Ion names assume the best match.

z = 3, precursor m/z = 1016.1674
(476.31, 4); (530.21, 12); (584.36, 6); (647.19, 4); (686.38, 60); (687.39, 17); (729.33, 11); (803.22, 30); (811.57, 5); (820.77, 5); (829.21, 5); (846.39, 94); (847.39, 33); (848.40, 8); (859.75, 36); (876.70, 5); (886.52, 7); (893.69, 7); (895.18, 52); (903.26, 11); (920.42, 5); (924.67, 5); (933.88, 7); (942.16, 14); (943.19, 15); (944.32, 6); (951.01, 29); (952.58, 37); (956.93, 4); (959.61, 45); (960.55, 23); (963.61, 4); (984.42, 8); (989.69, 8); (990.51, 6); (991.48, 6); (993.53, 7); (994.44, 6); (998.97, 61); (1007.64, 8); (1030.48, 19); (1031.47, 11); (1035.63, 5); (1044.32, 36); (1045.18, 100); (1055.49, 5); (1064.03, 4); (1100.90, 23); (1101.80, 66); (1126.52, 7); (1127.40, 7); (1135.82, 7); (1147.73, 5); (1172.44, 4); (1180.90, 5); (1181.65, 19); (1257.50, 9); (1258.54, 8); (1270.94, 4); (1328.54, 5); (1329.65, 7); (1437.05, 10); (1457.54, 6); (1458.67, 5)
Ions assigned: no ion series assigned
Ranked matches: not identified
Measured neutral mass: 3045.480 Da

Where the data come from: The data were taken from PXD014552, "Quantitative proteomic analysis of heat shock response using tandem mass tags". This sample is of Saccharomyces cerevisiae origin. Reduction (TCEP), alkylation (iodoacetamide), chloroform-methanol cleanup, trypsin digestion, Sep-Pak desalting, TMT 2-plex labelling, basic-pH C18 fractionation into super-fractions, nano-LC C18 on Orbitrap Fusion/Lumos with CID MS2 ion trap and SPS-HCD MS3 (multinotch). The sample: run type: fraction series; method: TMT 2-plex, multinotch SPS-MS3, Orbitrap Fusion; fraction: super-fraction 11. Low-resolution MS/MS; allow 0.5 m/z on fragment masses.